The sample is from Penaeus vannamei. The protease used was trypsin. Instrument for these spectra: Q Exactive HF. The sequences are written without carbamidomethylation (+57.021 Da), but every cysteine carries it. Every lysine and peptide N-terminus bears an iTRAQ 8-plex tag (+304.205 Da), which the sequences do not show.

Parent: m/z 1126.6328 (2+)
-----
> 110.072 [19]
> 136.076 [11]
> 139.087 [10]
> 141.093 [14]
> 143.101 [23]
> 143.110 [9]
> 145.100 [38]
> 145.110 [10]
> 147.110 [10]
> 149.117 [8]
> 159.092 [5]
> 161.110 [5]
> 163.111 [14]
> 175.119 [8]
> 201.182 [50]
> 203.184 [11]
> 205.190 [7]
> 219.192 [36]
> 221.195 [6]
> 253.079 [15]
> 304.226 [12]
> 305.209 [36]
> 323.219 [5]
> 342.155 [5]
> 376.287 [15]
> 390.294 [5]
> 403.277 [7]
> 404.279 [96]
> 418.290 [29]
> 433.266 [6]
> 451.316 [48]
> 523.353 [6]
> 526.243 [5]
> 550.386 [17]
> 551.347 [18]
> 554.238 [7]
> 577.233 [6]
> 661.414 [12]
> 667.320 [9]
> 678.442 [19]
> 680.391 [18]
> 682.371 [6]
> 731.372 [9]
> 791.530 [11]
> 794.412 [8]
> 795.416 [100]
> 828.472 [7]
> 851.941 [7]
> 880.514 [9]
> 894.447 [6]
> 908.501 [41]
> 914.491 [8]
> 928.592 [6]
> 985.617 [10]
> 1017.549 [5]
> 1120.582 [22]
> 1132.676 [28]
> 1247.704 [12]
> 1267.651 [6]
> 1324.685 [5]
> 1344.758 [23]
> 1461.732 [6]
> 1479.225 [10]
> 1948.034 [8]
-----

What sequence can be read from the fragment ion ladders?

The precursor at m/z 1126.6328 with charge 2+ has a neutral mass of 2251.251 Da.

y series, read from the C-terminus, beginning at water plus a proton (19.018):
y1 451.316: +432.298 = K(+304.21)
y2 550.386: +99.070 = V
y3 678.442: +128.056 = Q
y4 791.530: +113.088 = L/I
y5 928.592: +137.062 = H
y6 985.617: +57.025 = G
y7 1132.676: +147.059 = F
y8 1247.704: +115.028 = possibly D
y9 1344.758: +97.054 = P
Last y ion to MH+: 907.50 = an unassigned stretch

b series, read from the N-terminus, starting from a proton (1.007):
b1 404.279: +403.272 = V with the terminal +304.21
b2 551.347: +147.068 = F
b3 680.391: +129.044 = E
b4 795.416: +115.025 = D
b5 908.501: +113.085 = L/I
b7 1120.582: +212.081 = a mass that would fit D + P
b8 1267.651: +147.069 = F
b9 1324.685: +57.034 = G
b10 1461.732: +137.047 = H

That gives VFEDLP{115.028}FGHLQVK; these steps do not settle the rest. Leu and Ile weigh the same, so both are written L.

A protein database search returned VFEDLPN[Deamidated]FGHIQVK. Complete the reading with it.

The gap of 115.028 is N[Deamidated], calculated 115.027.
The whole peptide comes to 2251.246 Da, against 2251.251 measured.

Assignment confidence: 0.99
Fragment annotation: b4 at 795.42; b1 at 404.28; y1 at 451.32; b5 at 908.50; y7 at 1132.68; y9 at 1344.76; b7 at 1120.58; y3 at 678.44; Imm-H at 110.07; b3 at 680.39; b2 at 551.35; y2 at 550.39; a1 at 376.29; y8 at 1247.70; y3-NH3 at 661.41; y4 at 791.53; y6 at 985.62; b10 2+ at 731.37; internal PN[Deamidated]FGHI at 667.32; b12 2+ at 851.94; internal PN[Deamidated]FGH at 554.24; a2 at 523.35; b8 at 1267.65; b10 at 1461.73; y5 at 928.59; internal FGH at 342.16; b9 at 1324.69